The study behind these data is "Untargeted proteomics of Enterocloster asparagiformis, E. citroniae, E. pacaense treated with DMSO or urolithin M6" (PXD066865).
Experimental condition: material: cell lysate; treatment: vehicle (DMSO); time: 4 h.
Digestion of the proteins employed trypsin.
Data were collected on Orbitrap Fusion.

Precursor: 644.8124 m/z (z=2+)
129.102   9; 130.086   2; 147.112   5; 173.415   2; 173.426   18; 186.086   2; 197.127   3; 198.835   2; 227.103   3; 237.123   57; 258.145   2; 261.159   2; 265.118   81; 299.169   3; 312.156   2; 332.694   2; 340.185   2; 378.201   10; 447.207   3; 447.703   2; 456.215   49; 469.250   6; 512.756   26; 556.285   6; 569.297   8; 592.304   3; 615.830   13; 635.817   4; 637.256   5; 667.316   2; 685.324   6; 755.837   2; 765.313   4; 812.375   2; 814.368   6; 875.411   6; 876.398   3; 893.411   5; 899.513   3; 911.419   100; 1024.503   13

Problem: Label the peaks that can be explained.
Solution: 129.10 = y1-H2O | 130.09 = y1-NH3 | 147.11 = y1 | 227.10 = internal-PE | 237.12 = a2 | 258.15 = y2-NH3 | 265.12 = b2 | 340.19 = internal-LPE | 378.20 = b3 | 447.21 = y8-H2O++ | 447.70 = y8-NH3++ | 456.22 = y8++ | 469.25 = y4 | 512.76 = y9++ | 556.29 = y5 | 637.26 = internal-PEESGH | 667.32 = y6-H2O | 685.32 = y6 | 814.37 = y7 | 893.41 = y8-H2O | 911.42 = y8 | 1024.50 = y9

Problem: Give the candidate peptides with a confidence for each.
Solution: TYLPEESGHQK [high, 99%]

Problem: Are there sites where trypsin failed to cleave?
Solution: Count: 0.

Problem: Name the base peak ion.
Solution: The ion at m/z 911.419 is y8, corresponding to the last 8 residues (PEESGHQK), charge 1+.

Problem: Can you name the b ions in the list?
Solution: b2 and b3.

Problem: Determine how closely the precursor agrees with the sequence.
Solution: m/z (calc) = 644.8120; error = +0.6 ppm.